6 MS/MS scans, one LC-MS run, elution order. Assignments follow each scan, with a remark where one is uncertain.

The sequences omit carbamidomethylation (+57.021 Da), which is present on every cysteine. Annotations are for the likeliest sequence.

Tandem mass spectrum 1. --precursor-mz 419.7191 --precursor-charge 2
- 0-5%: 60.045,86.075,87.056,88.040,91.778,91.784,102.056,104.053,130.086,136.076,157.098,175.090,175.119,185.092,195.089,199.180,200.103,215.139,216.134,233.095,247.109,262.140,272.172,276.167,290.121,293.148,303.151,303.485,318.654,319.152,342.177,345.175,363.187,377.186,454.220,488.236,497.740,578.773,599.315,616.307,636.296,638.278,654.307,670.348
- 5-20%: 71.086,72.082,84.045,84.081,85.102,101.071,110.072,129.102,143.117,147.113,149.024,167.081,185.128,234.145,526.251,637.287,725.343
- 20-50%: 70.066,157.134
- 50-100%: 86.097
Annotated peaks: 147.113: y1 +K; 234.145: y2 +S; 363.187: y3 +E; 526.251: y4 +Y; 654.307: y5 +Q; 725.343: y6 +A; 185.128: b2 +LA; 129.102: y1-H2O; 130.086: y1-NH3; 216.134: y2-H2O; 345.175: y3-H2O; 636.296: y5-H2O; 637.287: y5-NH3; 318.654: y5-H2O++; 157.134: a2; 200.103: AQ internal; 60.045: immonium S; 84.045: immonium E-H2O; 84.081: immonium K-NH3; 86.097: immonium L/I; 101.071: immonium Q; 102.056: immonium E; 136.076: immonium Y
Match: LAQYESK
Assignment confidence: 95%

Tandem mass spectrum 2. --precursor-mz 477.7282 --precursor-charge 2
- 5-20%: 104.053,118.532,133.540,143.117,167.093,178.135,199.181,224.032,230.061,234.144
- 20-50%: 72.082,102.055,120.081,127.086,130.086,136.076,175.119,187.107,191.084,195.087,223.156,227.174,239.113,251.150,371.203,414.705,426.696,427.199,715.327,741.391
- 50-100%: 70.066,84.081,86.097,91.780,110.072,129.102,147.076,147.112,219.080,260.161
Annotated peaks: no ion series assigned
Match: unidentified

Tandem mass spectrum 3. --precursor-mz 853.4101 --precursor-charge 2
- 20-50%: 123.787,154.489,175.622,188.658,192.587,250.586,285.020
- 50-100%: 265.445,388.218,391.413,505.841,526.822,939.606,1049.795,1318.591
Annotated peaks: 1318.591: b11
Match: RHLSMQSFDESGRR
Assignment confidence: 40%

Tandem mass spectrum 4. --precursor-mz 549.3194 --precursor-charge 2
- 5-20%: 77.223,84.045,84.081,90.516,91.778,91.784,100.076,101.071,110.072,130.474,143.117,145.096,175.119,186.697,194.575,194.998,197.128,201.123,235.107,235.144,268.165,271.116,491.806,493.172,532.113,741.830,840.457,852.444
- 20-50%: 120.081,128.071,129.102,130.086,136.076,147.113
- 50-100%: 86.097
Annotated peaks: no ion series assigned
Match: unidentified

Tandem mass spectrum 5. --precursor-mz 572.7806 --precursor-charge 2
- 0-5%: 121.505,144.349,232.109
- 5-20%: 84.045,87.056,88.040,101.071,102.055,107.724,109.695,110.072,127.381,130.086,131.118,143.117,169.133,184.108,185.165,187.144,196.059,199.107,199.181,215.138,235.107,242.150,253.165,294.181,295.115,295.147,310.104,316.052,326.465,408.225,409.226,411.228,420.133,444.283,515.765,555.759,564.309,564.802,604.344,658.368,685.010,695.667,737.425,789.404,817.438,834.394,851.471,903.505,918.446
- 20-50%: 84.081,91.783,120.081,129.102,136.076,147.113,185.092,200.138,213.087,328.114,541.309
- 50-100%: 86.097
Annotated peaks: 147.113: y1 +K; 444.283: y4 +PTV; 817.438: y7 +PEF; 409.226: y7++; 213.087: b2 +DP; 328.114: b3 +D; 129.102: y1-H2O; 130.086: y1-NH3; 310.104: b3-H2O; 88.040: a1; 185.092: a2; 84.045: immonium E-H2O; 84.081: immonium K-NH3; 102.055: immonium E; 120.081: immonium F
Match: DPDPEFPTVK
Assignment confidence: 55%

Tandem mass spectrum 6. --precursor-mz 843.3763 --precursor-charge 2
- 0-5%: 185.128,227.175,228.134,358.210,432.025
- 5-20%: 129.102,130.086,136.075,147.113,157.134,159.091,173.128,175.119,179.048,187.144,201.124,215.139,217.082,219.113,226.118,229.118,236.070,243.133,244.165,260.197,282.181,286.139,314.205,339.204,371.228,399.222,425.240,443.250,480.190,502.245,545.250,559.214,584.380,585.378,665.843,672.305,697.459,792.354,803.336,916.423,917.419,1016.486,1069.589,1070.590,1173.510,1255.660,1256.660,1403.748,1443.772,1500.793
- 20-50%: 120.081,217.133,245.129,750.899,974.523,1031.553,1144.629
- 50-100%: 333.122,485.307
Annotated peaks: 179.048: y1 +C; 236.070: y2 +G; 333.122: y3 +P; 480.190: y4 +F; 219.113: b2 +FA; 120.081: immonium F
Match: FAEPIGGFQCVFPGC
Assignment confidence: 85%
Another precursor seems to contribute: ALPFWNEEIVPQIK (2+, m/z 842.46): 147.113: y1; 185.128: b2; 260.197: y2; 282.181: b3; 485.307: y4; 584.380: y5; 697.459: y6; 1069.589: y9; 1255.660: y10

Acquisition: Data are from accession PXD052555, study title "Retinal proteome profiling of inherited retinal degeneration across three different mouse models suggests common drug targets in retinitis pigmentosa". Biological source: Mus musculus. Retinal proteomes of inherited retinal degeneration mouse models were compared with age- and sex-matched wild-type mice to find shared disease pathways and possible drug targets in retinitis pigmentosa. This set holds the rd10 cohort reared in darkness to postnatal day 28, then moved to cyclic light and sampled at postnatal day 38, with 6 rd10 and 6 wild-type retinas analysed by data-dependent acquisition. Frozen retinas ground in liquid nitrogen, lysed in SDC buffer, reduced with TCEP, alkylated with chloroacetamide, digested with Lys-C and trypsin, desalted on C18; label-free DDA LC-MS/MS on Q Exactive, MaxQuant/MaxLFQ quantification. Sample details: material: retina; genotype: Pde6b rd10 homozygous; health: retinitis pigmentosa model; time: postnatal day 38; setting: dark rearing to postnatal day 28, then cyclic light rearing for 9 days; sex: female. Proteins were digested with trypsin. Run on Q Exactive, fragmented with HCD.